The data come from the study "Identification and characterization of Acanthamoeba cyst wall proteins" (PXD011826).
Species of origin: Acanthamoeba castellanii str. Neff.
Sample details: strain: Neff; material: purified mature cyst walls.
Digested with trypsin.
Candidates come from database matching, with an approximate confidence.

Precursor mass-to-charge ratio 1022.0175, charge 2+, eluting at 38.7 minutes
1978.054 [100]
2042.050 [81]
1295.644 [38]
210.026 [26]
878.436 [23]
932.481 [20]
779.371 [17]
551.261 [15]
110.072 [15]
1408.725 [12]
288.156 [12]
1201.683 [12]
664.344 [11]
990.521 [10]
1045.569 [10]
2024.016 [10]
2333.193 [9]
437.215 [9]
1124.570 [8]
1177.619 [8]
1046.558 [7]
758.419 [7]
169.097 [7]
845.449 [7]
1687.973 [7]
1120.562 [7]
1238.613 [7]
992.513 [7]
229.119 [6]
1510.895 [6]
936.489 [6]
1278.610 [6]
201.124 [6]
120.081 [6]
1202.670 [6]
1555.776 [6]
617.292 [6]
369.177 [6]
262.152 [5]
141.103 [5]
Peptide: DISATFLGNSTC(+57.02)IQQLFK
Posterior probability: 0.90
Modified residues: carbamidomethylation on C12 | Molecular formula: C90H143N23O29S | Calculated monoisotopic mass: 2042.0143 Da | Share of listed intensity explained: 22% | Bonds covered: 7 of 17 | Protein: Tubulin beta chain (ACA1_080680, L8HE63) | Organism: Acanthamoeba castellanii | Neutral mass: 2042.020 Da | Residues the ladder does not order: D1-I2, S3-T5, S10-T11, C12-K18
Fragment assignments: 120.081 is imm(F), 201.124 is a(2), 229.119 is b(2), 288.156 is a(3), 369.177 is b(4)-H2O, 617.292 is b(6)-H2O, 936.489 is y(7), 1124.570 is y(9), 1238.613 is y(10), 1278.610 is y(11)-NH3, 1295.644 is y(11), 1408.725 is y(12), 1555.776 is y(13)